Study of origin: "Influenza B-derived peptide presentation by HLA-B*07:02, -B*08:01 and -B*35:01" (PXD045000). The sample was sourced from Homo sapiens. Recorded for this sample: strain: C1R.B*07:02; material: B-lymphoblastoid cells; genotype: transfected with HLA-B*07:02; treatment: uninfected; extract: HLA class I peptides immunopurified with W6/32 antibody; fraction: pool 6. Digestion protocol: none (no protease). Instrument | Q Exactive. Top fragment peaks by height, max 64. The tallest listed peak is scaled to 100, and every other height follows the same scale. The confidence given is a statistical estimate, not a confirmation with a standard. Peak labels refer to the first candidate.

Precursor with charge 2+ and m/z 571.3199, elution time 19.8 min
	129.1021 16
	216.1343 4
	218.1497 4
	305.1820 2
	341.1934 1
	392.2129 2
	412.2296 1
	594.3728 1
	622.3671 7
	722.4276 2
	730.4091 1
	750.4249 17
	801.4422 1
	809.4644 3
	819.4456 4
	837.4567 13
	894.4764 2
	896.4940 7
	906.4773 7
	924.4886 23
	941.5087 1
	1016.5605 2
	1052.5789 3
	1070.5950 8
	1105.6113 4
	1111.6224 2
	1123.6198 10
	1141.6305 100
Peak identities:
y2 218.1497
y3 305.1820
b3 341.1934
y4 392.2129
b4 412.2296
a6 594.3728
b6 622.3671
a7 722.4276
y7 730.4091
b7 750.4249
y8 801.4422
a8 809.4644
b8-H2O 819.4456
b8 837.4567
a9 896.4940
b9-H2O 906.4773
b9 924.4886
b10 1052.5789
parent 1141.6305
Proposed peptide: SPRAPLQSSKA
Confidence: 99%
Modified residues: none
Intensity explained: 80%
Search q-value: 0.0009
Residues the ladder does not order: S1-R3, P5-L6